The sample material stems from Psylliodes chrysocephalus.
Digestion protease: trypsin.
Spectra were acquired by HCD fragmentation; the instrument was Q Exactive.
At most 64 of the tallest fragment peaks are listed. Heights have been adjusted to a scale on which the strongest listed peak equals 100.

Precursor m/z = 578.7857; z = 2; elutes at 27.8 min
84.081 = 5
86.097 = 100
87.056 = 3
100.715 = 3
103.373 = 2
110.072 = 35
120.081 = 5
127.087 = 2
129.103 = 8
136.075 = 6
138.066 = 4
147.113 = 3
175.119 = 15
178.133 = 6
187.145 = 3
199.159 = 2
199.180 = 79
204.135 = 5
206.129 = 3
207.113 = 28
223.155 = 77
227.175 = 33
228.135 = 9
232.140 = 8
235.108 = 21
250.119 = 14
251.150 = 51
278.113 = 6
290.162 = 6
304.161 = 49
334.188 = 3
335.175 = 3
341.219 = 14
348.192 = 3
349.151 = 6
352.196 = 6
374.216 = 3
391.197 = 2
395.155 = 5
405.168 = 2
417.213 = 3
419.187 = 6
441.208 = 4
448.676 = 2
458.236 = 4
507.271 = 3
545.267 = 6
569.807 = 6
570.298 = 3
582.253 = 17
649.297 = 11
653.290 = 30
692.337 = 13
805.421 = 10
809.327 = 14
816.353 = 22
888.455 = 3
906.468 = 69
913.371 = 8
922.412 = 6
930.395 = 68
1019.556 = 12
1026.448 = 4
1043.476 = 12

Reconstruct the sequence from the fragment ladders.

The precursor ion at m/z 578.7857 carries charge 2+, so its neutral mass is 1155.557 Da.

y series (read from the C-terminus; start 19.018, water plus a proton):
y1 175.119: +156.101 = R
y2 304.161: +129.042 = E
y3 419.187: +115.026 = D
y4 582.253: +163.066 = Y
y5 653.290: +71.037 = A
y6 816.353: +163.063 = Y
y7 930.395: +114.042 = N
y8 1043.476: +113.081 = L/I
The gap from the last y ion to the whole peptide (MH+) is 113.09, which corresponds to L/I

b series, read from the N-terminus, beginning at a proton (1.007):
b2 227.175: +226.168 = a gap consistent with L/I + L/I
b3 341.219: +114.044 = N

The assignment is ILNYAYDER, and calculation gives its mass as 1155.556 Da. Caveat: nothing in these steps tells L from I.

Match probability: 99%
Annotated peaks:
mz,ion
86.097,imm(L/I)
199.180,a2
930.395,y7
304.161,y2
227.175,b2
653.290,y5
207.113,internal YA-CO
816.353,y6
235.108,internal YA
582.253,y4
175.119,y1
341.219,b3
250.119,internal NY-CO
1043.476,y8
228.135,internal LN
913.371,y7-NH3
136.075,imm(Y)
278.113,internal NY
349.151,internal NYA
419.187,y3
1026.448,y8-NH3
87.056,imm(N)
391.197,internal LNY